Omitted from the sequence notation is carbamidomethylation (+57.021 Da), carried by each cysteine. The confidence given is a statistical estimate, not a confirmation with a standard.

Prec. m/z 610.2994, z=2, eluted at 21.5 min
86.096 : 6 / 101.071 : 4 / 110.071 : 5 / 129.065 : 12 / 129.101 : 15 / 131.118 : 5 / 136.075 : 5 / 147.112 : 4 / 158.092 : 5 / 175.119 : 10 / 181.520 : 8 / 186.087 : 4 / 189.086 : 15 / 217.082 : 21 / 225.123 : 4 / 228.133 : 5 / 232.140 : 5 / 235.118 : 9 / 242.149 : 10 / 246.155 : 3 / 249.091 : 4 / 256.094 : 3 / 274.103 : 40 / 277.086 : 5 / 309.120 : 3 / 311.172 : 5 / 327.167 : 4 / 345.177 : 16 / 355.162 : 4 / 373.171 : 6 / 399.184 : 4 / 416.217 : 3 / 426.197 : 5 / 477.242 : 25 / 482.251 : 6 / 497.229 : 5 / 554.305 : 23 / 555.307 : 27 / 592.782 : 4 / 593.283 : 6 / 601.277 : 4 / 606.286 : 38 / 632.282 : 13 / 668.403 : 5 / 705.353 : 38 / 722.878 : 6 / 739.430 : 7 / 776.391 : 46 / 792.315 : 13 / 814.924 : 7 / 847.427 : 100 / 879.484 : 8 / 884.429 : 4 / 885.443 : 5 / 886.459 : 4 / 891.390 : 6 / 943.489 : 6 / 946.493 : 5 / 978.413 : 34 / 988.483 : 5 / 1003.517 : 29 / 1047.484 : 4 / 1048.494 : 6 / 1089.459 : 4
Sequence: SEGVAAVEGASSR (0.99)
Molecular formula: C48H82N16O21; Theoretical neutral mass: 1218.5840 Da; Mass error: +0.2 ppm; Intensity explained: 59%; Bonds covered: 8 of 12; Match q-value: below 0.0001; Taxon: Toxoplasma gondii; Order taken from the database: S1-E2, G9-S12
Explained peaks: internal GA-28 at 101.071 | internal GA at 129.065 | y1-17 at 158.092 | y1 at 175.119 | a2 at 189.086 | b2 at 217.082 | internal GVA at 228.133 | internal VAA at 242.149 | b3-18 at 256.094 | b3 at 274.103 | a4 at 345.177 | b4-18 at 355.162 | b4 at 373.171 | b5-18 at 426.197 | y5 at 477.242 | b6-18 at 497.229 | y6 at 606.286 | y7 at 705.353 | y8 at 776.391 | y9 at 847.427 | y10 at 946.493 | y11 at 1003.517

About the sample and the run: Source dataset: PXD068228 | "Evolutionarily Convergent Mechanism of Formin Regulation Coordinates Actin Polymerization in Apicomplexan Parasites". The sample under study is from Toxoplasma gondii ME49. Sample details: strain: ME49; extract: in-gel tryptic digest. Cleaved with trypsin. The spectra were recorded on Orbitrap Eclipse.